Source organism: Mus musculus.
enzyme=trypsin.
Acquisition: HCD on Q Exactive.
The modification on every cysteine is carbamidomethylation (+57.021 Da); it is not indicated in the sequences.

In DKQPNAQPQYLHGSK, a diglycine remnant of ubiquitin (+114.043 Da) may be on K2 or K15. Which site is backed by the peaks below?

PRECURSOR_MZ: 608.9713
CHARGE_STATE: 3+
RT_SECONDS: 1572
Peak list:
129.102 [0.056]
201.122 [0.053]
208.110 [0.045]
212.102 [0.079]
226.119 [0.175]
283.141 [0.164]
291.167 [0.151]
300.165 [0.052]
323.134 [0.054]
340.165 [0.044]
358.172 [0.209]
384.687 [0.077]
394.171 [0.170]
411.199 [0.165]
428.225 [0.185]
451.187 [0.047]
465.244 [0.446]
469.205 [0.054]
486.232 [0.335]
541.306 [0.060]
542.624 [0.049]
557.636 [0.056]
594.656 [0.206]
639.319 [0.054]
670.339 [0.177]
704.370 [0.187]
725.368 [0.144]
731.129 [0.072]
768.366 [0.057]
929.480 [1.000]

DK(+114.04)QPNAQPQYLHGSK, modified at K2. Compatible with y8^2 at 465.244, b3 at 486.232 and y8 at 929.480: K2. Not compatible: K15.

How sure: 99%
Matched peaks:
129.102 y1-H2O
212.102 internal PN
226.119 internal QP
283.141 b4-H2O^2
291.167 y3
340.165 b2-H2O
358.172 b2
384.687 b6^2
411.199 y4-NH3
428.225 y4
465.244 y8^2
469.205 b3-NH3
486.232 b3
541.306 y5
670.339 y12^2
704.370 y6
725.368 y13-H2O^2
768.366 b6
929.480 y8